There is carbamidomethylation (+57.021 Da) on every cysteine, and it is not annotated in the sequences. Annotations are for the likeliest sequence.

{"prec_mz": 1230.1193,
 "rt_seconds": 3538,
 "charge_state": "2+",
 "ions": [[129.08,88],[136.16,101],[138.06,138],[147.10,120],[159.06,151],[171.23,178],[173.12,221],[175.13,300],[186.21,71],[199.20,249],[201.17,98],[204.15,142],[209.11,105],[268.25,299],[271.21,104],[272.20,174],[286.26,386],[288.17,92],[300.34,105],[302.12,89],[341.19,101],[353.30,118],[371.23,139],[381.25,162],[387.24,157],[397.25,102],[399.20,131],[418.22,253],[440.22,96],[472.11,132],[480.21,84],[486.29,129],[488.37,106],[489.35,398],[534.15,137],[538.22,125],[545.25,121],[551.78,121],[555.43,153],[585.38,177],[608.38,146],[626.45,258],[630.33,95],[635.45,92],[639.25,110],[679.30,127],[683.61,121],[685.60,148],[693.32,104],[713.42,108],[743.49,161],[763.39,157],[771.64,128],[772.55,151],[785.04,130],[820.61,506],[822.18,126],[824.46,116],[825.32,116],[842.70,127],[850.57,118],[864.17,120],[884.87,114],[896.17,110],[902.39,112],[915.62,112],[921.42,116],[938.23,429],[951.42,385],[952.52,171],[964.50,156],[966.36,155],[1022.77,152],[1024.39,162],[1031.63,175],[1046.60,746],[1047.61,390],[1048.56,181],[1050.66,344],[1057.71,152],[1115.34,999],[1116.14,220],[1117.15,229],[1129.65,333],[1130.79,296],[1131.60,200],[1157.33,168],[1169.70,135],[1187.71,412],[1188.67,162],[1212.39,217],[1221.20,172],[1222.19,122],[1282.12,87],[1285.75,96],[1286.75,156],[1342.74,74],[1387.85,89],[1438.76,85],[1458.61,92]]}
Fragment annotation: 147.10 [y1], 204.15 [y2], 418.22 [y4], 489.35 [y5], 626.45 [y6], 763.39 [y7], 951.42 [y9], 1050.66 [y10], 1187.71 [y11], 1286.75 [y12], 1387.85 [y13], 938.23 [y17 2+], 199.20 [b2], 286.26 [b3], 399.20 [b4], 585.38 [b6], 186.21 [y2-H2O], 608.38 [y6-H2O], 1169.70 [y11-H2O], 268.25 [b3-H2O], 381.25 [b4-H2O], 824.46 [b8-H2O], 171.23 [a2], 371.23 [a4], 743.49 [a7], 1221.20 [parent-H2O 2+], 159.06 [imm(W)], 952.52 [y9 isotope], 1188.67 [y11 isotope]
Peptide: VVSIADWADDTVHVSTHHATLGK, confident
Bonds covered: 15 of 22
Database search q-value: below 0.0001
Protein's organism: Mycolicibacterium smegmatis

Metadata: Species: Mycolicibacterium smegmatis. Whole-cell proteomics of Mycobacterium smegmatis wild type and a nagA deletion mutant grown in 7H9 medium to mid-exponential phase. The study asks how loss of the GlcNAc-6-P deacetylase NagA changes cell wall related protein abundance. Sample details: material: whole cells; medium: Middlebrook 7H9; time: mid-exponential phase (OD600 0.8); genotype: nagA deletion mutant. Protein digestion was performed with trypsin. Recorded on Orbitrap Fusion. Fragment masses are of low resolution, good to about 0.5 m/z.